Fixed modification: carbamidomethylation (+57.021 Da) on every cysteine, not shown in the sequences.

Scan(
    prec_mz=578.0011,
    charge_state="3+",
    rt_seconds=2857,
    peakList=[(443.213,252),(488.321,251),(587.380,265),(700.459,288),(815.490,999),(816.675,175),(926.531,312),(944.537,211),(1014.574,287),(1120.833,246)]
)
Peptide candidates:
#1 LIFGSVTAQDLVDIIK - high, 90%
Modified residues: none
Formula: C80H134N18O24
Precursor error: -0.2 ppm
Explained intensity: 73%
Cleavages seen: 4 of 15
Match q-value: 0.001
Observed mass: 1730.981 Da
Identified fragments: y7 (815.490) | y8-NH3 (926.531) | y6 (700.459) | y9 (1014.574) | y5 (587.380) | int(DLVD) (443.213)

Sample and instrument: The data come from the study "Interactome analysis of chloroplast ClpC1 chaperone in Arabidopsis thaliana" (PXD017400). organism=Arabidopsis thaliana. Sample conditions: material: rosette leaf, StrepTactin affinity eluate. Digested with trypsin. Instrument of acquisition: Q Exactive.